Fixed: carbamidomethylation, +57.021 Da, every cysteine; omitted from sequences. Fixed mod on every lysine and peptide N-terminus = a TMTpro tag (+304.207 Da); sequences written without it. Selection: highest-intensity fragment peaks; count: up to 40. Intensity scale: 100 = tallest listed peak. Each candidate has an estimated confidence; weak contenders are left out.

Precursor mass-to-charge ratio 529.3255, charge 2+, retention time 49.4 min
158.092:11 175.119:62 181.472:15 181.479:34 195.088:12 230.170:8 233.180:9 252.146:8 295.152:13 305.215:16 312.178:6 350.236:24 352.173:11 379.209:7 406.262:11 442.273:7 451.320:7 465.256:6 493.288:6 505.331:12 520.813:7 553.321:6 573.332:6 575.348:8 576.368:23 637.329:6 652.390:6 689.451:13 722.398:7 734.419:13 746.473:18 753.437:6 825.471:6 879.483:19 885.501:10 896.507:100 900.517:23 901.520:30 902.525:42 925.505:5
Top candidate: TVALGHR
Confidence: 99%
Elemental formula: C40[13C]7H81N13[15N]2O12
Monoisotopic mass: 1056.6365 Da
Matched intensity: 37%
Backbone bonds with an ion: 6 of 6
Precursor neutral mass: 1056.636 Da
Residues whose order the peaks leave open: none
Matched peaks:
158.092 11 y1-NH3
175.119 62 y1
181.472 15 unknown
181.479 34 unknown
195.088 12 unknown
230.170 8 unknown
233.180 9 unknown
252.146 8 unknown
295.152 13 y2-NH3
305.215 16 tag ion
312.178 6 y2
350.236 24 unknown
352.173 11 y3-NH3
379.209 7 internal ALGH
406.262 11 b1
442.273 7 b6²⁺
451.320 7 unknown
465.256 6 y4-NH3
493.288 6 unknown
505.331 12 b2
520.813 7 parent-NH3²⁺
553.321 6 y5
573.332 6 unknown
575.348 8 unknown
576.368 23 b3
637.329 6 unknown
652.390 6 y6
689.451 13 b4
722.398 7 unknown
734.419 13 unknown
746.473 18 b5
753.437 6 unknown
825.471 6 unknown
879.483 19 unknown
885.501 10 unknown
896.507 100 unknown
900.517 23 unknown
901.520 30 unknown
902.525 42 unknown
925.505 5 unknown

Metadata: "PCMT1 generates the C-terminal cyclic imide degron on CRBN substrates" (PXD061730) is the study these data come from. Species listed for the study: Homo sapiens and Mus musculus. Conditions of this sample: run type: fraction series; material: hippocampus; tmt channels: wild type and Crbn knockout mice (4 each); fraction: 14. Proteins were subjected to digestion with trypsin. Peptides were fragmented with HCD and the spectra were recorded on Orbitrap Eclipse.